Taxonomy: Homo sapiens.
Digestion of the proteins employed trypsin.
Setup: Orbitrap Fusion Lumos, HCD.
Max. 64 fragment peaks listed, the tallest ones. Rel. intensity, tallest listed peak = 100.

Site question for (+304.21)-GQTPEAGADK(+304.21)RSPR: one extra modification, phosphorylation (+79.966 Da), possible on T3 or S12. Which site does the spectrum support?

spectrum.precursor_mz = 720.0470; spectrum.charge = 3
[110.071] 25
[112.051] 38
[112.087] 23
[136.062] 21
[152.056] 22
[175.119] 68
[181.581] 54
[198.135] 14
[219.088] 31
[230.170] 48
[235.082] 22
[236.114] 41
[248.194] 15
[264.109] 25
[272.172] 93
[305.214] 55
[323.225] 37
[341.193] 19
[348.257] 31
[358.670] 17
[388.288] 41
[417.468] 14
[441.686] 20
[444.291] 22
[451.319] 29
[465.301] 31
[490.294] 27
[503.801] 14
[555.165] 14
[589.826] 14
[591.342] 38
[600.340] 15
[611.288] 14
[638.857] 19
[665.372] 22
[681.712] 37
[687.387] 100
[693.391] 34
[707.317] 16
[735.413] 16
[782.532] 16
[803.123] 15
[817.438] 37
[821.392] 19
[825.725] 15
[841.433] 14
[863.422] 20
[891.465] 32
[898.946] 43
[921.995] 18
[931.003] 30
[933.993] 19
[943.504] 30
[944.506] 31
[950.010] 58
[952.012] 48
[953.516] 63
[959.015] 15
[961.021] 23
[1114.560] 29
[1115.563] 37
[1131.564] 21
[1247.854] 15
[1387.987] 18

Modification site S12, peptide (+304.21)-GQTPEAGADK(+304.21)RS(+79.97)PR. With the modification on S12 there is a fit to b3 at 591.342, b5 at 817.438 and b9 at 1131.564; with it on T3 there is not.

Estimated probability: 99%
Assigned peaks:
112.087 → imm(R-NH3)
175.119 → y1
272.172 → y2
305.214 → cleaved tag
341.193 → y3-H3PO4
465.301 → y5-H3PO4²⁺
490.294 → b2
591.342 → b3
687.387 → precursor-H3PO4³⁺
735.413 → y11-H3PO4²⁺
817.438 → b5
898.946 → y13²⁺
1131.564 → b9